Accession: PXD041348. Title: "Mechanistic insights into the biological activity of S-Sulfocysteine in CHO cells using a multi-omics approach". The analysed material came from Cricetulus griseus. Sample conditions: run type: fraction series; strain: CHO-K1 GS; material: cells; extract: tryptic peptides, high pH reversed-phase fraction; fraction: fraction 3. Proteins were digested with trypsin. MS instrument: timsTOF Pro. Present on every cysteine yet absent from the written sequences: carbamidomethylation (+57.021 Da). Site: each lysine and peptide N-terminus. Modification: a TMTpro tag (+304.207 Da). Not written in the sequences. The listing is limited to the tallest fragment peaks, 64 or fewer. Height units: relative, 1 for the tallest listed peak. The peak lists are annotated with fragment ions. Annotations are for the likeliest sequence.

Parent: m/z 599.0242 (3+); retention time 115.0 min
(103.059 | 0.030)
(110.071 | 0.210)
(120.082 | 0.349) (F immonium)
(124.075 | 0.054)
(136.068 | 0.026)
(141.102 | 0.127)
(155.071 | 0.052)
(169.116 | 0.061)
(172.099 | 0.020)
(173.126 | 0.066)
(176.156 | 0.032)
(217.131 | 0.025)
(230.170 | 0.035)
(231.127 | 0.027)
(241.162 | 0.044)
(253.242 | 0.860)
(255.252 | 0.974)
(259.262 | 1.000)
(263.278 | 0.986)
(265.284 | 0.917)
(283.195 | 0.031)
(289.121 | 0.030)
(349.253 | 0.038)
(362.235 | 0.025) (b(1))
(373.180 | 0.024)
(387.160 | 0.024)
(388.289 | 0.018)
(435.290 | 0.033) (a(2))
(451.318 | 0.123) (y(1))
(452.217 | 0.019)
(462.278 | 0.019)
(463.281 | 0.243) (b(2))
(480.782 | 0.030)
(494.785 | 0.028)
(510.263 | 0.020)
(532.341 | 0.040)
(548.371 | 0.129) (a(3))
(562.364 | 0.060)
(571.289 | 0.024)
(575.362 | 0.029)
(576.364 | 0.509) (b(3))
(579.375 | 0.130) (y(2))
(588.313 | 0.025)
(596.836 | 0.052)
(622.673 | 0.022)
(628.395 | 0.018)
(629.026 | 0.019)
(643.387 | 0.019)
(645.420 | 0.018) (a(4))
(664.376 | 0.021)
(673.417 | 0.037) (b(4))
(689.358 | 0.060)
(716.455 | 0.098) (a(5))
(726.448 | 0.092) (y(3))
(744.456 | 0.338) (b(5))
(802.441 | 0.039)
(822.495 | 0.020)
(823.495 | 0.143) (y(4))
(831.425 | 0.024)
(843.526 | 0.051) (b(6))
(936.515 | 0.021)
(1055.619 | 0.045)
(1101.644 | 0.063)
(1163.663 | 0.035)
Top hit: GTLPAVEPFQK (almost certain, 99%)
Mods: only the fixed ones
Monoisotopic mass: 1794.0537 Da
Mass error: -1.6 ppm
Intensity explained: 26%
Bond coverage: 10 of 10
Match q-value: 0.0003
Residues whose order the peaks leave open: none